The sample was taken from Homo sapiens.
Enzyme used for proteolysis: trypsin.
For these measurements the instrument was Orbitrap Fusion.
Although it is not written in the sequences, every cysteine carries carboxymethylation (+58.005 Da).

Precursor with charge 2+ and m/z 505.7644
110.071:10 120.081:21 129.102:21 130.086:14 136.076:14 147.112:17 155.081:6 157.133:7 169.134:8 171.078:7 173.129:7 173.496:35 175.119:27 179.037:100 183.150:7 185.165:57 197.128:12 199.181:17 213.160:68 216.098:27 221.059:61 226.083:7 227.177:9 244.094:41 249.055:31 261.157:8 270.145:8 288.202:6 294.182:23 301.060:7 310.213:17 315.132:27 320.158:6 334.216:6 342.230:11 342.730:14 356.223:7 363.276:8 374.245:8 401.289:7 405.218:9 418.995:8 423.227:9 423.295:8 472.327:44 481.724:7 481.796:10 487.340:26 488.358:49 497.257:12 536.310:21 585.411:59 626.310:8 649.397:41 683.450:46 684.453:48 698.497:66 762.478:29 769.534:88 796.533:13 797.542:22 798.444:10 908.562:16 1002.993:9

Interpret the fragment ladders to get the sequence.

The neutral mass is 1009.514 Da for the 2+ precursor at m/z 505.7644.

The y series goes from the C-terminus, and its starting value is water plus a proton (19.018):
y1 147.112: +128.094 = K
y2 294.182: +147.070 = F
y3 423.227: +129.045 = E
y4 536.310: +113.083 = L/I
y5 649.397: +113.087 = L/I
y6 762.478: +113.081 = L/I
MH+ - last y ion: 248.04 = possibly C(+58.01) + S (order not shown)

That gives {248.04}LLLEFK; these steps do not settle the rest. Each L may be isoleucine.

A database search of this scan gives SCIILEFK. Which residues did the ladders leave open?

SC(+58.01) weighs 248.047, for the gap of 248.04.
Calculated mass 1009.515 Da; observed 1009.514 Da.

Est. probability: 99%
Fragment assignments:
120.081  F immonium
129.102  y1-H2O
130.086  y1-NH3
147.112  y1
221.059  a2
249.055  b2
294.182  y2
405.218  y3-H2O
423.227  y3
497.257  p-NH3 2+
536.310  y4
649.397  y5
762.478  y6